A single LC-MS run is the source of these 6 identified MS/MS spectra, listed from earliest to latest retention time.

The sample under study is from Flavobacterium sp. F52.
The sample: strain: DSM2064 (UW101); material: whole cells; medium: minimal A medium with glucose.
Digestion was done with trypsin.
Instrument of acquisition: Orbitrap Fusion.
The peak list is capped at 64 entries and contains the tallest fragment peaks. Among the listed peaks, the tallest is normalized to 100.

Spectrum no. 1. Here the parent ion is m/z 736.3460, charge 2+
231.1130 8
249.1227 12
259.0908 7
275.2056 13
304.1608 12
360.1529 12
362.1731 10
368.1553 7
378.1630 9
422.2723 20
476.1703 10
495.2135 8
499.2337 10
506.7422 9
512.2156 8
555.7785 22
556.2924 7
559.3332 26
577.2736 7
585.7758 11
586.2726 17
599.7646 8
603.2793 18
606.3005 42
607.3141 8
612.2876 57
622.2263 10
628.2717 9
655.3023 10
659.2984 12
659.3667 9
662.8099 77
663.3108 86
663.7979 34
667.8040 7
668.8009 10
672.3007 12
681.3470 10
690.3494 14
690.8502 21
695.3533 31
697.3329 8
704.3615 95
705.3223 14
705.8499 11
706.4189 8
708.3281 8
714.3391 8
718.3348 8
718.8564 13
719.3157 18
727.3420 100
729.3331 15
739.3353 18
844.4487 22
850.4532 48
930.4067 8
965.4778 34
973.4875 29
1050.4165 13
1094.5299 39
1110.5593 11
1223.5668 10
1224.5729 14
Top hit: FTEEDGSFHFKK (0.99)
Modified residues: none
Elemental formula: C68H94N16O21
Matched intensity: 47%
Fragment matches: 275.2056 is y2; 422.2723 is y3; 559.3332 is y4; 850.4532 is y7; 965.4778 is y8; 1094.5299 is y9; 1223.5668 is y10; 612.2876 is y10++; 662.8099 is y11++; 249.1227 is b2; 378.1630 is b3; 622.2263 is b5; 1050.4165 is b9; 603.2793 is y10-H2O++; 231.1130 is b2-H2O; 360.1529 is b3-H2O; 727.3420 is parent-H2O++; 663.3108 is y11++ isotope; 1224.5729 is y10 isotope
Probable co-eluting peptide: M[Oxidation]LTHEGQIIEER (2+), giving 304.1608 is y2; 362.1731 is b3; 499.2337 is b4; 628.2717 is b5; 659.3667 is y5; 844.4487 is y7; 973.4875 is y8

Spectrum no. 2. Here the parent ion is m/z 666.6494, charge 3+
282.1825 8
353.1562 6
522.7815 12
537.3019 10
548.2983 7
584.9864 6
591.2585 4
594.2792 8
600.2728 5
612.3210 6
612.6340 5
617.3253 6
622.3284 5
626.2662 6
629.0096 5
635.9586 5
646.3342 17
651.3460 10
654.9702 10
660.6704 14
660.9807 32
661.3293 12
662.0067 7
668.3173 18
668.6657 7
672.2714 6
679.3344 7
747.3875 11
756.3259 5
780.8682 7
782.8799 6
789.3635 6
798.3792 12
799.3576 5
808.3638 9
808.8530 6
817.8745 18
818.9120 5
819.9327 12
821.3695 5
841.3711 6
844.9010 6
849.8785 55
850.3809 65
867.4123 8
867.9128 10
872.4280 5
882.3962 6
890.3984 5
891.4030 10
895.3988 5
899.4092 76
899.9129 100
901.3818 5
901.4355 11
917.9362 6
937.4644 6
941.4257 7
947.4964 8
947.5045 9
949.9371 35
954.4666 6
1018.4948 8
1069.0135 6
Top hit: VTVGGTHGFDQTM[Oxidation]NYNLK (0.90)
Modified residues: oxidation on M13
Elemental formula: C86H132N24O29S
Matched intensity: 59%
Fragment matches: 537.3019 is y4; 651.3460 is y5; 798.3792 is y6; 821.3695 is y14++; 849.8785 is y15++; 899.4092 is y16++; 949.9371 is y17++; 882.3962 is y7-NH3; 789.3635 is y14-CH4SO++; 817.8745 is y15-CH4SO++; 841.3711 is y15-NH3++; 867.4123 is y16-CH4SO++; 917.9362 is y17-CH4SO++; 941.4257 is y17-NH3++; 282.1825 is b3-H2O; 660.9807 is parent-NH3+++; 353.1562 is internal GGTH; 850.3809 is y15++ isotope; 867.9128 is y16-CH4SO++ isotope; 899.9129 is y16++ isotope

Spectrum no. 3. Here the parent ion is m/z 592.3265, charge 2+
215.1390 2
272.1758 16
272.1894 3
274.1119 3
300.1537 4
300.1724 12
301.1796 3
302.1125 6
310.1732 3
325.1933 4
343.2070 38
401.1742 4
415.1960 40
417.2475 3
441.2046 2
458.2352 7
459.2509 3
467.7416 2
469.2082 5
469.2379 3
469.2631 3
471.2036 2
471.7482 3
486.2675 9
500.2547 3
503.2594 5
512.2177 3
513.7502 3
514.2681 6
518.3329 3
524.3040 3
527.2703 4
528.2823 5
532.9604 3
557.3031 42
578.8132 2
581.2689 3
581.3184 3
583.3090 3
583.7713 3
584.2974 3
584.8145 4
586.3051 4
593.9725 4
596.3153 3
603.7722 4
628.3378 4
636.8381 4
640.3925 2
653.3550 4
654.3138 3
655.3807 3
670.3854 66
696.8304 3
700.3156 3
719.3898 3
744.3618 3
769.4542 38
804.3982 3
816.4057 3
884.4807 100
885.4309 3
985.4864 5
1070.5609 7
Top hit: LWDVLVDPAR (0.99)
Modified residues: none
Elemental formula: C55H86N14O15
Matched intensity: 72%
Fragment matches: 343.2070 is y3; 458.2352 is y4; 557.3031 is y5; 670.3854 is y6; 769.4542 is y7; 884.4807 is y8; 1070.5609 is y9; 300.1724 is b2; 415.1960 is b3; 514.2681 is b4; 441.2046 is y4-NH3; 653.3550 is y6-NH3; 527.2703 is y9-NH3++; 272.1758 is a2; 486.2675 is a4; 302.1125 is internal WD

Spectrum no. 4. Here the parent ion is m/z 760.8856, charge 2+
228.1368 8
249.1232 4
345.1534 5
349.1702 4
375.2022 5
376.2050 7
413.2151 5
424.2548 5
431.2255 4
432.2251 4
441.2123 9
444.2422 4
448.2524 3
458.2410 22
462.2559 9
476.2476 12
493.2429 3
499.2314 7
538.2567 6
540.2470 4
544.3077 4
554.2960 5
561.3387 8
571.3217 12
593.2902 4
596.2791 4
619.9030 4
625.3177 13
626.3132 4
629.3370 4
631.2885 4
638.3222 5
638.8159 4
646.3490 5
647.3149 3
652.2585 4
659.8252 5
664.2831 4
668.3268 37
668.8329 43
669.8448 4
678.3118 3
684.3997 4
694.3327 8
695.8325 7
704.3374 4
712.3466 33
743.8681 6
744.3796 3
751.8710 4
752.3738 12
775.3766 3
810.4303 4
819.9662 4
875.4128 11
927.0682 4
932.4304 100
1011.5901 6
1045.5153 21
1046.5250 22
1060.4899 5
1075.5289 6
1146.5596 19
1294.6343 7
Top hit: LNFTLGYSYLDSK (0.99)
Modified residues: none
Elemental formula: C71H105N15O22
Matched intensity: 59%
Fragment matches: 349.1702 is y3; 462.2559 is y4; 625.3177 is y5; 712.3466 is y6; 875.4128 is y7; 932.4304 is y8; 1045.5153 is y9; 1146.5596 is y10; 647.3149 is y11++; 704.3374 is y12++; 228.1368 is b2; 375.2022 is b3; 476.2476 is b4; 646.3490 is b6; 444.2422 is y4-H2O; 694.3327 is y6-H2O; 638.3222 is y11-H2O++; 638.8159 is y11-NH3++; 695.8325 is y12-NH3++; 458.2410 is b4-H2O; 571.3217 is b5-H2O; 629.3370 is b6-NH3; 448.2524 is a4; 751.8710 is parent-H2O++; 752.3738 is parent-NH3++; 249.1232 is internal FT; 1046.5250 is y9 isotope

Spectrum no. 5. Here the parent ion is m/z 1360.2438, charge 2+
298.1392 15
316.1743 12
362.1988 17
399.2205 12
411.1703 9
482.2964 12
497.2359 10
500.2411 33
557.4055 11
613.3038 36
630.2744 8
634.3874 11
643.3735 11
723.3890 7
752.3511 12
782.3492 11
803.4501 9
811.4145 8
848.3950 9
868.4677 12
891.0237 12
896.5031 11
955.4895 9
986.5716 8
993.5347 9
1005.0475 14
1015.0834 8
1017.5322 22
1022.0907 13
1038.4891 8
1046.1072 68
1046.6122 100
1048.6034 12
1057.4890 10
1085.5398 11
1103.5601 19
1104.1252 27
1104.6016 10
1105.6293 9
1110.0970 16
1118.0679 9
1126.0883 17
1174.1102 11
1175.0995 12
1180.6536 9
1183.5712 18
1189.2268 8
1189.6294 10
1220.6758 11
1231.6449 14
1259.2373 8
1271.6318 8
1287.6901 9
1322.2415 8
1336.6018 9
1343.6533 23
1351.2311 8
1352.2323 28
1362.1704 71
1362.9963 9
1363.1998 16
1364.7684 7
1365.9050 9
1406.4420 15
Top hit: DILGDDPLTDKIEPIVPAEMALLIK (0.90)
Modified residues: none
Elemental formula: C123H207N27O39S
Matched intensity: 25%
Fragment matches: 557.4055 is y5; 1046.1072 is y19++; 1189.6294 is y22++; 399.2205 is b4; 1183.5712 is b11; 1174.1102 is b22++; 1180.6536 is y22-H2O++; 1351.2311 is parent-H2O++; 1046.6122 is y19++ isotope

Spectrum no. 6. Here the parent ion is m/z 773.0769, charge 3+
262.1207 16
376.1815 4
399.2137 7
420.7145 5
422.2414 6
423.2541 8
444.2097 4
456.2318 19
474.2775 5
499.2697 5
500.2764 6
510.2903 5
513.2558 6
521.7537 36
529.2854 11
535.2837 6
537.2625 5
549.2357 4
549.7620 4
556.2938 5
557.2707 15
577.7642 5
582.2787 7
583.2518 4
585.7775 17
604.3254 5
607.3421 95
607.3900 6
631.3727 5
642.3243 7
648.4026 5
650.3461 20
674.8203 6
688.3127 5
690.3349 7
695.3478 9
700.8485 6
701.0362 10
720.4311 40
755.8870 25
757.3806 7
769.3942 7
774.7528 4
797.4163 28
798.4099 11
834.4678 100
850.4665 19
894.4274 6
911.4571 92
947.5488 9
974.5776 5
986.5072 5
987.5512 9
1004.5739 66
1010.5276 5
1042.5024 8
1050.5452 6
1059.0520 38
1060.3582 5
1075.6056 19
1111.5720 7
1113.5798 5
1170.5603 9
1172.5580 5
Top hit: TVPPLNDLFNMAGLNLPSYLK (0.99)
Modified residues: none
Elemental formula: C107H169N25O30S
Matched intensity: 48%
Fragment matches: 423.2541 is y3; 510.2903 is y4; 607.3421 is y5; 720.4311 is y6; 834.4678 is y7; 947.5488 is y8; 474.2775 is y8++; 1004.5739 is y9; 1075.6056 is y10; 1010.5276 is y18++; 1059.0520 is y19++; 850.4665 is b8; 1111.5720 is b10; 987.5512 is y9-NH3; 1050.5452 is y19-NH3++; 537.2625 is internal PPLND; 650.3461 is internal PPLNDL